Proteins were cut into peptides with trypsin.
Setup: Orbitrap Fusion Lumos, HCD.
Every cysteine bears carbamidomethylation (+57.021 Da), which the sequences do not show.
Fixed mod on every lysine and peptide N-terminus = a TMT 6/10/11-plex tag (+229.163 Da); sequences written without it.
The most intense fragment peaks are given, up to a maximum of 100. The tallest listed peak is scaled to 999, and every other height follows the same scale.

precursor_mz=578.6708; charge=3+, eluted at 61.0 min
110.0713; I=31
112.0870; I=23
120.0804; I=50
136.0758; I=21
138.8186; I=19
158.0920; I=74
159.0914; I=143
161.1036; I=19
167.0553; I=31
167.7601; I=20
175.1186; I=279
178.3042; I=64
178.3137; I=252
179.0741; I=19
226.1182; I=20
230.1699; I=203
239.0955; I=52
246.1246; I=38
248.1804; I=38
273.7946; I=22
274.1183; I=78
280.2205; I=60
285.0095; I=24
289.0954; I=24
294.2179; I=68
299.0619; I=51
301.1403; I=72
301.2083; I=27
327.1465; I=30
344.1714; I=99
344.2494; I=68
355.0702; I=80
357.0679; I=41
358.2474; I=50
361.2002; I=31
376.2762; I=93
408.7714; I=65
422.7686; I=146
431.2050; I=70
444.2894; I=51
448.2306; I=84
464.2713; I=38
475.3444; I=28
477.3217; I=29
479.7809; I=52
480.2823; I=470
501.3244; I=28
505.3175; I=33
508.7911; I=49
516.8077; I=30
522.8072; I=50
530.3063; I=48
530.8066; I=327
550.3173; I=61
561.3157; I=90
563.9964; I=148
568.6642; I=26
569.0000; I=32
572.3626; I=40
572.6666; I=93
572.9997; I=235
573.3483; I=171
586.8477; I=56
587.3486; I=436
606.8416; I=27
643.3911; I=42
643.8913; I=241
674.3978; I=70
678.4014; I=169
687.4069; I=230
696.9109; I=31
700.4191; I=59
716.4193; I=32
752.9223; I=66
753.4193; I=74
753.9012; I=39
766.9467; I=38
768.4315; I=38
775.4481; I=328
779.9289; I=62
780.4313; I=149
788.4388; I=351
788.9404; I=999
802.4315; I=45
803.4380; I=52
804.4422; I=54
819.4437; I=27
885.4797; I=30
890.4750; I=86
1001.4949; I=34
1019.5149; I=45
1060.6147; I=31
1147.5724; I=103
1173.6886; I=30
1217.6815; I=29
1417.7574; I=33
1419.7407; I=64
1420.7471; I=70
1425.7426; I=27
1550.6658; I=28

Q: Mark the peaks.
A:
- 175.1186: y1 +R
- 361.2002: y2 +W
- 448.2306: y3 +S
- 561.3157: y4 +I
- 674.3978: y5 +I
- 775.4481: y6 +T
- 890.4750: y7 +D
- 1019.5149: y8 +E
- 1147.5724: y9 +Q
- 294.2179: b1^2 +K
- 358.2474: b2^2 +Q
- 422.7686: b3^2 +E
- 480.2823: b4^2 +D
- 1060.6147: b5 +T
- 530.8066: b5^2
- 1173.6886: b6 +I
- 587.3486: b6^2
- 643.8913: b7^2 +I
- 687.4069: b8^2 +S
- 158.0920: y1-NH3
- 344.1714: y2-NH3
- 431.2050: y3-NH3
- 678.4014: b8-H2O^2
- 572.6666: p-H2O^3
- 572.9997: p-NH3^3
- 246.1246: internal-SW-CO
- 274.1183: internal-SW
- 112.0870: immonium R-NH3
- 159.0914: immonium W
- 230.1699: whole tag

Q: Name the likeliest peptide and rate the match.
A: KQEDTIISWR [99%]

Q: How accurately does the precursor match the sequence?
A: A theoretical m/z of 578.6699 puts the error at +1.6 ppm.

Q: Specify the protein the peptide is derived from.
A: Binding protein (SMEK1, F4JC31), residues 73 to 82; number of other genes with the same peptide: 3.

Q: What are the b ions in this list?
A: b1, b2, b3, b4, b5, b6, b7 and b8.